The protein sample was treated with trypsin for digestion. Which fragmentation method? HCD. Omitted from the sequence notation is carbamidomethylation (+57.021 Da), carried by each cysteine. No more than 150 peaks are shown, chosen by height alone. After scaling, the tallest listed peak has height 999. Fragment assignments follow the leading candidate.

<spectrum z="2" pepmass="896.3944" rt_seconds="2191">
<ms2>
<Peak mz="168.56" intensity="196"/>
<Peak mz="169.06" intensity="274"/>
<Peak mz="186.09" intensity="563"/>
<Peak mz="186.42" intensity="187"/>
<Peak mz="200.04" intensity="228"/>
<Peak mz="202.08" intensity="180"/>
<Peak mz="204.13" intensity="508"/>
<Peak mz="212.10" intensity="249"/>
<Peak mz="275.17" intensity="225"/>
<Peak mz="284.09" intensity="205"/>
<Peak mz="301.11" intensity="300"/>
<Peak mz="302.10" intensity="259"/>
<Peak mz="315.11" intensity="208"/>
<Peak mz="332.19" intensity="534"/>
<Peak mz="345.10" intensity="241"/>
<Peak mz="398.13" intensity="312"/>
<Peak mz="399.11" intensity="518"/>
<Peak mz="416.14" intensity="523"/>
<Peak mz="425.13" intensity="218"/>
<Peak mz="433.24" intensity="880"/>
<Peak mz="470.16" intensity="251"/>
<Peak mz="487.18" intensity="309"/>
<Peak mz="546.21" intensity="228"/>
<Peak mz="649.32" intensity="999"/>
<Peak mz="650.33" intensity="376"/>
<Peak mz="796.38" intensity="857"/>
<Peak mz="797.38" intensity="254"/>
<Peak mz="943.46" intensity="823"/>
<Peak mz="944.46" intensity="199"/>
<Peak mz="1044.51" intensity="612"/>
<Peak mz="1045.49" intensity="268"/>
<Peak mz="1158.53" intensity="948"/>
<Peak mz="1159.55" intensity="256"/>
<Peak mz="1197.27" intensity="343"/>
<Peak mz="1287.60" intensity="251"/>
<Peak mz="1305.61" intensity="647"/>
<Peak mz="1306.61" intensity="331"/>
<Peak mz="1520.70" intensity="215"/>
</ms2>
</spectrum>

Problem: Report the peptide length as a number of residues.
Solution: 17 residues.

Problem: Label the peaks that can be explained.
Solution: y(2) +GK 204.13, y(3) +A 275.17, y(4) +G 332.19, y(5) +T 433.24, y(7) +SE 649.32, y(8) +F 796.38, y(9) +F 943.46, y(10) +T 1044.51, y(11) +N 1158.53, y(12) +F 1305.61, b(2) +AN 186.09, b(3) +D 301.11, b(4) +D 416.14, b(5) +A 487.18, y(12)-H2O 1287.60, b(2)-NH3 169.06, b(3)-NH3 284.09, b(4)-H2O 398.13, b(4)-NH3 399.11, b(5)-NH3 470.16, int DDA 302.10, int NDD 345.10, y(7) isotope 650.33, y(8) isotope 797.38, y(9) isotope 944.46, y(12) isotope 1306.61

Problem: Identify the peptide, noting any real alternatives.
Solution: ANDDAFNTFFSETGAGK, 99%

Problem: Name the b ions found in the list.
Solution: b2, b3, b4 and b5.

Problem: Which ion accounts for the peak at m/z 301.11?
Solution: m/z 301.11, ion b(3), the first 3 residues (AND), charge 1+.